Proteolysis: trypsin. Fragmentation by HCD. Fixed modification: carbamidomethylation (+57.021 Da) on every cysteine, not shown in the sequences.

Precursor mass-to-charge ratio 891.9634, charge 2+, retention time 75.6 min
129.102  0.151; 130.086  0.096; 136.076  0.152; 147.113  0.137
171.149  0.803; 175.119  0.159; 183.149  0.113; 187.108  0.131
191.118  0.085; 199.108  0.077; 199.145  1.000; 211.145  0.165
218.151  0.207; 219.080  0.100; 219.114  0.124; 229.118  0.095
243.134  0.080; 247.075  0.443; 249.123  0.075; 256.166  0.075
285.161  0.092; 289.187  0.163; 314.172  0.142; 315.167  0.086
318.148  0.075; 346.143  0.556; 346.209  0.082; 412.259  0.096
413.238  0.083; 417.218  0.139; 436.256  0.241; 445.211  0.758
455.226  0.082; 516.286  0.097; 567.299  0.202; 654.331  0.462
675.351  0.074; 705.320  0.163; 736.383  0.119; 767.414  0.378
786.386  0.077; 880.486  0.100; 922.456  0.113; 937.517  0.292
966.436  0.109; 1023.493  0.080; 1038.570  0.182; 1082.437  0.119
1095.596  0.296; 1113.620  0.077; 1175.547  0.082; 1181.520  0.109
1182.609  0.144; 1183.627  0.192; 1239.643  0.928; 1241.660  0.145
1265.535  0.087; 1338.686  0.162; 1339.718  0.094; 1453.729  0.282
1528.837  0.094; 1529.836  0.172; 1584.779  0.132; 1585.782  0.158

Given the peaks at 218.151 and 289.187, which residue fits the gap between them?
For a gap of 71.036, the match is alanine (A), with residue mass 71.037.

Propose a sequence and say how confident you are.
VVMDVGSGTGILSMFAAK [high]

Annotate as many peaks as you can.
y_1-H2O (129.102) | y_1-NH3 (130.086) | y_1 (147.113) | a_2 (171.149) | int. FA-CO (191.118) | b_2 (199.145) | y_2 (218.151) | int. SM (219.080) | int. FA (219.114) | int. MD (247.075) | y_3 (289.187) | int. VMD (346.143) | a_4 (417.218) | y_4 (436.256) | b_4 (445.211) | y_5 (567.299) | y_6 (654.331) | y_7 (767.414) | y_8 (880.486) | y_9 (937.517) | y_10 (1038.570) | y_11 (1095.596) | y_12 (1182.609) | y_13 (1239.643) | y_15 (1453.729) | y_16 (1584.779) | y_16+i (1585.782)